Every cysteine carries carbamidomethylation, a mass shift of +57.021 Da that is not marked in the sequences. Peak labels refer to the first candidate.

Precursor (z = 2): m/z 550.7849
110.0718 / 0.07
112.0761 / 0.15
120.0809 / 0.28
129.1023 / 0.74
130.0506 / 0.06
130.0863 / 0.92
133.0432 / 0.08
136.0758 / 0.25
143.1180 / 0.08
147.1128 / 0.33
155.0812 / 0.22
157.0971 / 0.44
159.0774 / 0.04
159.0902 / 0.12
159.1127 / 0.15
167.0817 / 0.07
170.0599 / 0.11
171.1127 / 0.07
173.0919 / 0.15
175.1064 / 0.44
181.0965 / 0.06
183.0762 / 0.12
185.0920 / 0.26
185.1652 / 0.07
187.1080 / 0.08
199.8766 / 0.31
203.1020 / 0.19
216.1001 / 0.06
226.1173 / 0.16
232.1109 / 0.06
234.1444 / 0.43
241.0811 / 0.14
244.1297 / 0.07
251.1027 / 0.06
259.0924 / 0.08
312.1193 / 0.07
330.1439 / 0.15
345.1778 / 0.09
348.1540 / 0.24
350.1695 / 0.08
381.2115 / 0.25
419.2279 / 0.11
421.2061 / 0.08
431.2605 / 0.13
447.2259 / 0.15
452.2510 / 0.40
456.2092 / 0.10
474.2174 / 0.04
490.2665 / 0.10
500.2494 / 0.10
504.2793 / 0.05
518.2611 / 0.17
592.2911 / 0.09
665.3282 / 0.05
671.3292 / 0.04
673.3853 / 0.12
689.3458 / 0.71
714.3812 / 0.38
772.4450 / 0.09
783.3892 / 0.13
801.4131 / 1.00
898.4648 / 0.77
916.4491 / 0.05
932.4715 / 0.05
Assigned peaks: 147.11 is y1 +K, 234.14 is y2 +S, 381.21 is y3 +F, 452.25 is y4 +A, 714.38 is y6 +YV, 801.41 is y7 +S, 898.46 is y8 +P, 203.10 is b2 +TT, 129.10 is y1-H2O, 130.09 is y1-NH3, 185.09 is b2-H2O, 175.11 is a2, 143.12 is internal-VA-CO, 171.11 is internal-VA, 251.10 is internal-SY, 330.14 is internal-PSY-H2O, 348.15 is internal-PSY, 350.17 is internal-SYV, 421.21 is internal-SYVA, 447.23 is internal-PSYV, 518.26 is internal-PSYVA, 665.33 is internal-PSYVAF, 120.08 is imm(F), 136.08 is imm(Y)
Putative peptide: TTPSYVAFSK
Estimated confidence: 99%
Mods: none
Formula: C51H77N11O16
Theoretical neutral mass: 1099.5550 Da
Precursor mass error: +0.2 ppm
Matched intensity: 61%
Bonds covered: 7 of 9
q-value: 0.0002
Protein: Heat shock protein cognate 5 (408605, A0A7M6ULL9)
Residues: 91-100
Neutral mass: 1099.555 Da
Residues whose order the peaks leave open: Y5-V6

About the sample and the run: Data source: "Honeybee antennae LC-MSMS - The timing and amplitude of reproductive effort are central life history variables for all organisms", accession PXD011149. Sample species: Apis mellifera. Peptides were generated by digestion with trypsin. Run on Q Exactive.